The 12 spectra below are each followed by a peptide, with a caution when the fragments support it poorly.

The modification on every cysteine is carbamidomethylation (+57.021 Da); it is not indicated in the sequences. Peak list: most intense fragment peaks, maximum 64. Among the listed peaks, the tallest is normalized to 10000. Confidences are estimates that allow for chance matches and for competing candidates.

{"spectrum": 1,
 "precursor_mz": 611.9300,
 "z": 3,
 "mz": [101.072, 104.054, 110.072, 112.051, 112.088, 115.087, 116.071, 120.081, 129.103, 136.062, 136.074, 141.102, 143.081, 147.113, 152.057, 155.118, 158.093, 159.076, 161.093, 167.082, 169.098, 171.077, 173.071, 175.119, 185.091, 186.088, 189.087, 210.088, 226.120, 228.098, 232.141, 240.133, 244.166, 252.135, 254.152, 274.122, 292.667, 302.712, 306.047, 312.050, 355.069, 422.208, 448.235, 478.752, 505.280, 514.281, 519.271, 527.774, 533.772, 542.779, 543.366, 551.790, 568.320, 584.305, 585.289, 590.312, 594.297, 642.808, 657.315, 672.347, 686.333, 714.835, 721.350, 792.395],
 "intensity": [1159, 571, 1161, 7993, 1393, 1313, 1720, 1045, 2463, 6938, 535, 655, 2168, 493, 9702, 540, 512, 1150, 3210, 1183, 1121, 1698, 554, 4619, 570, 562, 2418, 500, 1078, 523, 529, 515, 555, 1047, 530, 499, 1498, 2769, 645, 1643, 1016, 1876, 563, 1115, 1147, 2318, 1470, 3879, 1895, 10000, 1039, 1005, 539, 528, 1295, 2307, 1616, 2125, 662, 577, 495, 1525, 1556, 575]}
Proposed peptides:
1) RNTSSGS(ph)SGQAMAAMAAR	long shot
2) RNTSSGSS(ph)GQAMAAMAAR	long shot
3) RNTS(ph)SGSSGQAMAAMAAR	long shot
4) RNTSS(ph)GSSGQAMAAMAAR	long shot
Fragment matches for the first candidate: 101.072 [immonium Q], 104.054 [immonium M], 112.088 [immonium R-NH3], 158.093 [y1-NH3], 175.119 [y1], 448.235 [y4], 519.271 [y5], 590.312 [y6], 721.350 [y7], 792.395 [y8]

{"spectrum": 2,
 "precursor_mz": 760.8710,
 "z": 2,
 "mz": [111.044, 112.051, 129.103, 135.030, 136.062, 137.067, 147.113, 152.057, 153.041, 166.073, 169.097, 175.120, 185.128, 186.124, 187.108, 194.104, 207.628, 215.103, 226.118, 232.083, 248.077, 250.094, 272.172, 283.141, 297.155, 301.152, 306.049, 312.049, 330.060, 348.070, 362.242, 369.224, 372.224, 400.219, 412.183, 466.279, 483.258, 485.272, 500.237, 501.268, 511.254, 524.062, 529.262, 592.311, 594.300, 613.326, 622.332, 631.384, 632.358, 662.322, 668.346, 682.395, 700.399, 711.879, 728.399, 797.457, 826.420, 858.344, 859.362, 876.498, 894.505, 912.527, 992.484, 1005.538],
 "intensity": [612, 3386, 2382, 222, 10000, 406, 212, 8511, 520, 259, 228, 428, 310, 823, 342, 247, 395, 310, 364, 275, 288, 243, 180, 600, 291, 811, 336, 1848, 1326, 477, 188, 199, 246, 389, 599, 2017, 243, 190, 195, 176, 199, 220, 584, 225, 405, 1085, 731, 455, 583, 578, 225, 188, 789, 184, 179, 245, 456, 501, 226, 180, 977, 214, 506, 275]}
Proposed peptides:
1) GKDVEPPS(ph)PTASKK	very likely
Fragment matches: 129.103 [y1-H2O], 147.113 [y1], 169.097 [b2-NH3], 186.124 [b2], 283.141 [b3-H2O], 301.152 [b3], 362.242 [y3], 372.224 [a4], 400.219 [b4], 501.268 [a5], 511.254 [b5-H2O], 529.262 [b5], 631.384 [y6], 700.399 [y7-H3PO4], 711.879 [p-H3PO4^2], 797.457 [y8-H3PO4], 894.505 [y9-H3PO4], 992.484 [y9]

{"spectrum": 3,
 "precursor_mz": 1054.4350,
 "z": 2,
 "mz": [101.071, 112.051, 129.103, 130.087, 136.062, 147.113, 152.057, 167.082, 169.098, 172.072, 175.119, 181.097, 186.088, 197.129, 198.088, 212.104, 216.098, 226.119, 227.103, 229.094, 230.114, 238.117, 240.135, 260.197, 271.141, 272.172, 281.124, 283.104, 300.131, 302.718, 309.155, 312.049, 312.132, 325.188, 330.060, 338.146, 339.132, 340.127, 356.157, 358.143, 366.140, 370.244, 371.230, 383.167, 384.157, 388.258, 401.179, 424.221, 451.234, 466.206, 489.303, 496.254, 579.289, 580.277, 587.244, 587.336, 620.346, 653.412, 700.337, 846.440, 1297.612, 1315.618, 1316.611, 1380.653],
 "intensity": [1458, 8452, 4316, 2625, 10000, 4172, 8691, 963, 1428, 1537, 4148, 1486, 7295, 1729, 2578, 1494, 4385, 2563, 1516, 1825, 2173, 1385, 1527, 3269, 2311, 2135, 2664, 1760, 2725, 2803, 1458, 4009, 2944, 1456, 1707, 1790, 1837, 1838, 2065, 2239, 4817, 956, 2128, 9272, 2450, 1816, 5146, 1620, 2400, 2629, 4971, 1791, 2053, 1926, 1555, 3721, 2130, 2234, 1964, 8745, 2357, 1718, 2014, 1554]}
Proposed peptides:
1) ANNTIT(ph)PSSS(ph)EPEMTQIK	long shot
2) ANNTIT(ph)PSS(ph)SEPEMTQIK	long shot
3) ANNTIT(ph)PS(ph)SSEPEMTQIK	long shot
Fragment matches for the first candidate: 101.071 [immonium Q], 129.103 [y1-H2O], 130.087 [y1-NH3], 147.113 [y1], 186.088 [b2], 260.197 [y2], 283.104 [b3-NH3], 300.131 [b3], 358.143 [int PEM], 370.244 [y3-H2O], 371.230 [y3-NH3], 383.167 [b4-H2O], 388.258 [y3], 401.179 [b4], 489.303 [y4], 496.254 [b5-H2O], 620.346 [y5], 700.337 [int PEMTQI], 846.440 [y7], 1315.618 [y12-H3PO4], 1316.611 [y12-H3PO4 13C]

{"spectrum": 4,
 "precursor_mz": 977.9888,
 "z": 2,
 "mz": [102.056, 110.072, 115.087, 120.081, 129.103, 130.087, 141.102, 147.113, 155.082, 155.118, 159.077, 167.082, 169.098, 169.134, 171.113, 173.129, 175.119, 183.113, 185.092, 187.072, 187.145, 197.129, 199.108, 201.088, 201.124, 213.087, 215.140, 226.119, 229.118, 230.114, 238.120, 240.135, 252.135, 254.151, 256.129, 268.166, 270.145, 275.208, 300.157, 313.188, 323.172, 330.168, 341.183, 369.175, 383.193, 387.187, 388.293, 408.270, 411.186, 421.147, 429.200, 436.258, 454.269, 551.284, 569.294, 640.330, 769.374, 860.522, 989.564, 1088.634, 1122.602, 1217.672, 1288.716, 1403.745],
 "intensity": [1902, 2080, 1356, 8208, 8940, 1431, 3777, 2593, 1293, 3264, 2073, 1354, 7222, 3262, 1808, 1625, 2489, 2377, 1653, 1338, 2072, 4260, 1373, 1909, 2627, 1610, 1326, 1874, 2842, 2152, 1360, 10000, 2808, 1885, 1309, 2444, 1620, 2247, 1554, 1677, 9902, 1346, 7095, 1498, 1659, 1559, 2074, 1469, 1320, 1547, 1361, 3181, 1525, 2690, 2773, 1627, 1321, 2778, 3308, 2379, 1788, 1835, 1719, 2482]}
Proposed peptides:
1) S(ph)IGTIDAEVESTGNILKK	very likely
2) SIGT(ph)IDAEVESTGNILKK	long shot
Fragment matches for the first candidate: 102.056 [immonium E], 129.103 [y1-H2O], 130.087 [y1-NH3], 147.113 [y1], 183.113 [b2-H3PO4], 240.135 [b3-H3PO4], 275.208 [y2], 300.157 [int IDA], 330.168 [int TID], 341.183 [b4-H3PO4], 387.187 [int GTID], 388.293 [y3], 421.147 [b4-H2O], 429.200 [int IDAE], 454.269 [b5-H3PO4], 569.294 [b6-H3PO4], 640.330 [b7-H3PO4], 769.374 [b8-H3PO4], 860.522 [y8], 989.564 [y9], 1088.634 [y10], 1217.672 [y11], 1288.716 [y12], 1403.745 [y13]

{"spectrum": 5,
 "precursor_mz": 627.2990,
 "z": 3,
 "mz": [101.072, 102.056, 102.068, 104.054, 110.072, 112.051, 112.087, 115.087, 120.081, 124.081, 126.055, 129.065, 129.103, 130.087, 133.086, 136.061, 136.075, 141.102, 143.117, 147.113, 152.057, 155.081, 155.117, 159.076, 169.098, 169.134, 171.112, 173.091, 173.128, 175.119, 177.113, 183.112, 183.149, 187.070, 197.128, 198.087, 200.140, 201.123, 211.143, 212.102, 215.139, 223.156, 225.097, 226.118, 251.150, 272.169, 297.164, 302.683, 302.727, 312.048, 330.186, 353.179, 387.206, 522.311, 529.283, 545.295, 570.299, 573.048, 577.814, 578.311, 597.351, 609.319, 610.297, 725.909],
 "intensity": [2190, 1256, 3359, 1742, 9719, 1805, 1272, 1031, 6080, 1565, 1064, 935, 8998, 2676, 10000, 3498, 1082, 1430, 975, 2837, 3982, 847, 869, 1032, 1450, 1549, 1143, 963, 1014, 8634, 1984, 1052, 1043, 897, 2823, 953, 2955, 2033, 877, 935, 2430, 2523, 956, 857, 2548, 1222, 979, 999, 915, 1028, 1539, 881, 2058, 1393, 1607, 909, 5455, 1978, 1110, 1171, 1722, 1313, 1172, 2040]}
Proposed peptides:
1) HLTAVHNVEQT(ph)PPNSR	very likely
Fragment matches: 101.072 [immonium Q], 102.056 [immonium E], 110.072 [immonium H], 112.087 [immonium R-NH3], 175.119 [y1], 223.156 [a2], 251.150 [b2], 330.186 [b6^2], 387.206 [b7^2], 570.299 [y5]

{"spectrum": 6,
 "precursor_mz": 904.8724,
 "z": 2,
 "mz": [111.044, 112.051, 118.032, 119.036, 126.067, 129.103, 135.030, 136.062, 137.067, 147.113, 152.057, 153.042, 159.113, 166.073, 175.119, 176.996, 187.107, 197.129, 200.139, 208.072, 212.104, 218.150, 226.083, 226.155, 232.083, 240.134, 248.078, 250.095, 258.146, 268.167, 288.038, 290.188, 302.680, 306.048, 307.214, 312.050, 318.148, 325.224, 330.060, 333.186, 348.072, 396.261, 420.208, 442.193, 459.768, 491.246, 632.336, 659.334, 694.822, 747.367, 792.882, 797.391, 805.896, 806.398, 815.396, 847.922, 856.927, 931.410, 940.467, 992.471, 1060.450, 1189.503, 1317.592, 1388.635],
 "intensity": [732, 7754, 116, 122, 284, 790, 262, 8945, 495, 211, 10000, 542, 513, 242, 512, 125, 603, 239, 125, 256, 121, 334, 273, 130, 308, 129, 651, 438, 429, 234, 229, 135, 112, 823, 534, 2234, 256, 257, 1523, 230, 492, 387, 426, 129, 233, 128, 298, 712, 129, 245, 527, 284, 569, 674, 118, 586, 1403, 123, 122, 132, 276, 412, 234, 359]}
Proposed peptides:
1) SVAAS(ph)TSST(ph)PTPAASDAK	long shot
2) SVAAS(ph)TSSTPT(ph)PAASDAK	long shot
3) SVAASTS(ph)ST(ph)PTPAASDAK	long shot
4) SVAAST(ph)SST(ph)PTPAASDAK	long shot
Fragment matches for the first candidate: 129.103 [y1-H2O], 147.113 [y1], 159.113 [a2], 187.107 [b2], 200.139 [y2-H2O], 218.150 [y2], 240.134 [b3-H2O], 258.146 [b3], 420.208 [y4], 491.246 [y5], 659.334 [y7], 940.467 [y10-H3PO4]

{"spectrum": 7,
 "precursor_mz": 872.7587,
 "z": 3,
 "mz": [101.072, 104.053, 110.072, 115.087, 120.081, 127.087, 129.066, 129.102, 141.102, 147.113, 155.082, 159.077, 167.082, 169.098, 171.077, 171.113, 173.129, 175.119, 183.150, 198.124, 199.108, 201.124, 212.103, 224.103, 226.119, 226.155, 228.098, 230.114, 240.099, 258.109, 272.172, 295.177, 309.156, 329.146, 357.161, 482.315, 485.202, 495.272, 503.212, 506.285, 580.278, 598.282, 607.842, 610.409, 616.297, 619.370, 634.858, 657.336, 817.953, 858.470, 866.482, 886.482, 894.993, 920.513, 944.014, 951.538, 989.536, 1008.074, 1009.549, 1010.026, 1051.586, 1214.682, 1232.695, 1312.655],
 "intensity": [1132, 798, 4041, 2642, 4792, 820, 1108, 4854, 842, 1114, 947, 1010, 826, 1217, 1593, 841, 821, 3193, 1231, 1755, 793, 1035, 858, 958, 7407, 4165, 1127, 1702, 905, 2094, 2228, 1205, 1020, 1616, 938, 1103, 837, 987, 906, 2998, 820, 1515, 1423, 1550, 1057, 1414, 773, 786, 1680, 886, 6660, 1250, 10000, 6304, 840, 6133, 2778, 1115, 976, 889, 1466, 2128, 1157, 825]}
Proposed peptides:
1) SSTPQMGGISGTSIPKS(ph)PGFLPHPR	very likely
Fragment matches: 101.072 [immonium Q], 104.053 [immonium M], 110.072 [immonium H], 120.081 [immonium F], 175.119 [y1], 258.109 [b3-H2O], 272.172 [y2], 357.161 [int PQM], 495.272 [y9-H3PO4^2], 506.285 [y4], 607.842 [y11-H3PO4^2], 619.370 [y5], 920.513 [y8], 944.014 [y19-H3PO4^2], 989.536 [y9-H3PO4], 1214.682 [y11-H3PO4], 1312.655 [y11]

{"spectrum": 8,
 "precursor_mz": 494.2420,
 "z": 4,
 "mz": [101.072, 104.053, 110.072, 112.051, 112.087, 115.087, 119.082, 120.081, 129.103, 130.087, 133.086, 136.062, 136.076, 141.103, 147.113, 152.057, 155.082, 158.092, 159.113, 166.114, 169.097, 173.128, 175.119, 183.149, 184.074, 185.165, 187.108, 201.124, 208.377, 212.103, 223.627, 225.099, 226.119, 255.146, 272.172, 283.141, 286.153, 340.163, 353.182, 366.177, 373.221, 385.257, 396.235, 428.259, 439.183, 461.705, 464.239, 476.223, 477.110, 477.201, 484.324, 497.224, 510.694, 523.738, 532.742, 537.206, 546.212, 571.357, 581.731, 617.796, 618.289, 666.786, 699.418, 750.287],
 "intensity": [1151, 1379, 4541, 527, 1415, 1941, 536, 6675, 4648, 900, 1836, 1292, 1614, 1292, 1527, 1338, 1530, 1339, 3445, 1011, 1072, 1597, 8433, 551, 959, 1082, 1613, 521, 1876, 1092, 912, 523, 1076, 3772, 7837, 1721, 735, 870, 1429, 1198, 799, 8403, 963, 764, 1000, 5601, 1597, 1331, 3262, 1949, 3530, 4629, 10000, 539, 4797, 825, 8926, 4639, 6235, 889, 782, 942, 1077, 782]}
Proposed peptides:
1) RES(ph)EVSHDAALGASVIPR	likely
2) RESEVS(ph)HDAALGASVIPR	long shot
Fragment matches for the first candidate: 110.072 [immonium H], 112.087 [immonium R-NH3], 158.092 [y1-NH3], 159.113 [int VS-CO], 169.097 [int VS-H2O], 175.119 [y1], 187.108 [int VS], 225.099 [int SH], 255.146 [y2-NH3], 272.172 [y2], 286.153 [b2], 385.257 [y3], 461.705 [b8-H3PO4^2], 484.324 [y4], 497.224 [b9-H3PO4^2], 510.694 [b8^2], 532.742 [b10-H3PO4^2], 537.206 [b9-H2O^2], 546.212 [b9^2], 571.357 [y5], 581.731 [b10^2], 617.796 [b12-H3PO4^2], 666.786 [b12^2], 699.418 [y7], 750.287 [b6-H2O]

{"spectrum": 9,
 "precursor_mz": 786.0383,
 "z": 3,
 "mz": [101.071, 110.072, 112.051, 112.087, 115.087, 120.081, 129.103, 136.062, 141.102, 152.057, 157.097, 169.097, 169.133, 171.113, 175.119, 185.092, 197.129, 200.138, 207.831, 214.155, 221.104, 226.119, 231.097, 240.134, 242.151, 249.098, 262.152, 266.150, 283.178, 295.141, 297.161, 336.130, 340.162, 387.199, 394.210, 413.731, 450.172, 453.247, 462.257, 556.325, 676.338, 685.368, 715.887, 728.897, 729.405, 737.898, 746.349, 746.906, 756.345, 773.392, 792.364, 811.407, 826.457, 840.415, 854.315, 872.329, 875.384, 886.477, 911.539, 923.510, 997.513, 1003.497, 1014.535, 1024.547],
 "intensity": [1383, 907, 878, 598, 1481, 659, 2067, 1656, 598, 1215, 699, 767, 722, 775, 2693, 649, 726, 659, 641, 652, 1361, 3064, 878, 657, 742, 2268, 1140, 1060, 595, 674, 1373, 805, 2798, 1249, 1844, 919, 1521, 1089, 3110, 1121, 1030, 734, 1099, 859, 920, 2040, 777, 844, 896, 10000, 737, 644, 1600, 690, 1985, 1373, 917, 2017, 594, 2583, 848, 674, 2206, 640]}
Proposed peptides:
1) RASGSY(ph)STPQNIQIPSQQASR	toss-up
2) RASGSYST(ph)PQNIQIPSQQASR	long shot
3) RAS(ph)GSYSTPQNIQIPSQQASR	long shot
4) RASGSYS(ph)TPQNIQIPSQQASR	long shot
Fragment matches for the first candidate: 101.071 [immonium Q], 112.087 [immonium R-NH3], 175.119 [y1], 262.152 [y2], 340.162 [int PQN], 387.199 [y7^2], 453.247 [int PQNI], 676.338 [y6], 685.368 [y12^2], 773.392 [y7], 792.364 [b14^2], 872.329 [b8-H2O], 886.477 [y8], 997.513 [y9-NH3], 1014.535 [y9]

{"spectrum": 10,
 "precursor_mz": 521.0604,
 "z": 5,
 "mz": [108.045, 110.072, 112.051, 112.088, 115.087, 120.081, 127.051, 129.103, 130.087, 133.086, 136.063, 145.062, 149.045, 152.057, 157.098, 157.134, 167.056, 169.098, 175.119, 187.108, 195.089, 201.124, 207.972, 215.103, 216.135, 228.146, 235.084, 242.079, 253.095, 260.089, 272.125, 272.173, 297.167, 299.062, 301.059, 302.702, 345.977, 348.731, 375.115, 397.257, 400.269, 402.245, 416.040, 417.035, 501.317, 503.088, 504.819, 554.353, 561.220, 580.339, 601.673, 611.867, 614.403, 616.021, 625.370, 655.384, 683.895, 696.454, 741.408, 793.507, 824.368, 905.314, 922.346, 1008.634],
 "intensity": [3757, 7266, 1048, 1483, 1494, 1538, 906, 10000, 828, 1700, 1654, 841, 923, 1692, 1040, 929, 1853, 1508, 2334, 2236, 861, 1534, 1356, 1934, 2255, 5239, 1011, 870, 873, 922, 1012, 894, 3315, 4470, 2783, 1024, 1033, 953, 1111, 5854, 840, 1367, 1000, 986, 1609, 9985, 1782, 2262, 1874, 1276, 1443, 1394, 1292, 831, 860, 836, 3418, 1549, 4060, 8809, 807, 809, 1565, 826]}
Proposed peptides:
1) RAS(ph)PSGNDGVVDGSDVSKPPAKKPR	very likely
Fragment matches: 112.088 [immonium R-NH3], 175.119 [y1], 228.146 [b2], 242.079 [int DGS-H2O], 260.089 [int DGS], 272.125 [int DGV], 272.173 [y2], 297.167 [b3-H3PO4], 348.731 [y6^2], 375.115 [int DGSD], 397.257 [y7^2], 400.269 [y3], 504.819 [y9^2], 554.353 [y10^2], 561.220 [b5-H2O], 611.867 [y11^2], 655.384 [y12^2], 683.895 [y13^2], 696.454 [y6], 741.408 [y14^2], 793.507 [y7], 824.368 [b9-H3PO4], 905.314 [b9-NH3], 922.346 [b9], 1008.634 [y9]

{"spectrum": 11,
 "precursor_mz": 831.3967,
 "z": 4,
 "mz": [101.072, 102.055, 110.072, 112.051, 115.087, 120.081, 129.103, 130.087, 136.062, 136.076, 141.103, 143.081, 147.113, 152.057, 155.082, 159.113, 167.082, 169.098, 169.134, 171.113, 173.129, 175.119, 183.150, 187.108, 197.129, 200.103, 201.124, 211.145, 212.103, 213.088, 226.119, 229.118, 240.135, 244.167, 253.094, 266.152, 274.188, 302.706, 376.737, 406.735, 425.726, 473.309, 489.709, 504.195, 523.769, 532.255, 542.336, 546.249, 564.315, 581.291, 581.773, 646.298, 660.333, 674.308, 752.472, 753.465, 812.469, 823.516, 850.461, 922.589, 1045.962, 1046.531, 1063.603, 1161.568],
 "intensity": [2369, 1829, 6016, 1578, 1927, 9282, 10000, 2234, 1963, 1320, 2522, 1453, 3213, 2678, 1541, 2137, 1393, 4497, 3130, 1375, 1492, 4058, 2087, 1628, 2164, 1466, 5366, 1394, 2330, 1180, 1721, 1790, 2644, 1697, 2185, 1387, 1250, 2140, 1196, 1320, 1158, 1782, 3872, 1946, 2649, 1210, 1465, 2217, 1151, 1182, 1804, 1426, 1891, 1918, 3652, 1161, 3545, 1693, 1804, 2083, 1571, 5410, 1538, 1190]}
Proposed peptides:
1) DHHNPM(ox)EDTAPIKFDDPNLVVAPLS(ph)PTKK	very likely
Fragment matches: 102.055 [immonium E], 110.072 [immonium H], 120.081 [immonium F], 129.103 [y1-H2O], 130.087 [y1-NH3], 147.113 [y1], 253.094 [b2], 376.737 [y7-H3PO4^2], 425.726 [y7^2], 473.309 [y4], 504.195 [b4], 542.336 [y5-H3PO4], 752.472 [y7-H3PO4]

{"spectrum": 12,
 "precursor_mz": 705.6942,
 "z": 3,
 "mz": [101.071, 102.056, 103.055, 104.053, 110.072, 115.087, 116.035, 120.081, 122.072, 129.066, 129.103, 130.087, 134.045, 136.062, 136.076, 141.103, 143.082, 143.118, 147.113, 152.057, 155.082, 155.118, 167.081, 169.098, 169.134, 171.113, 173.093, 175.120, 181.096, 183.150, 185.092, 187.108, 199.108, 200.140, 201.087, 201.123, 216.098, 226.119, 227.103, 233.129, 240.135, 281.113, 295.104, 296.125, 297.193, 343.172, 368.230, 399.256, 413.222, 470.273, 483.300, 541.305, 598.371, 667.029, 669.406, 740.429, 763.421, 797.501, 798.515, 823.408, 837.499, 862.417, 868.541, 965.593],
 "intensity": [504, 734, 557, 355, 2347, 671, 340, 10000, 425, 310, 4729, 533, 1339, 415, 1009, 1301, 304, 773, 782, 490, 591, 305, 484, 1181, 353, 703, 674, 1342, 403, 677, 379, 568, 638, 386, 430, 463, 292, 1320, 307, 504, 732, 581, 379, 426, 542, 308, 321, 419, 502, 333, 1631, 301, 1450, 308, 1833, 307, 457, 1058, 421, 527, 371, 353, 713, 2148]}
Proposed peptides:
1) ENS(ph)PEKAAAATPAKAPRPTK	toss-up
2) ENSPEKAAAAT(ph)PAKAPRPTK	toss-up
Fragment matches for the first candidate: 102.056 [a1], 129.103 [y1-H2O], 130.087 [y1-NH3], 147.113 [y1], 216.098 [a2], 297.193 [int PAK], 368.230 [int PAKA], 399.256 [y7^2], 483.300 [y9^2], 598.371 [y5], 669.406 [y6], 797.501 [y7], 868.541 [y8], 965.593 [y9]

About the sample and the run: The sample is from Neurospora crassa. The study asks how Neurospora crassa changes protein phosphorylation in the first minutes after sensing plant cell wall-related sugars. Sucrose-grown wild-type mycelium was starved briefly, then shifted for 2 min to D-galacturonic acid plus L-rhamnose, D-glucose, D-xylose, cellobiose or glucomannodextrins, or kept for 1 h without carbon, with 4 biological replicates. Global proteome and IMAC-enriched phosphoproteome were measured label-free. The proteins underwent trypsin digestion. The mass spectrometer used for acquisition was Q Exactive.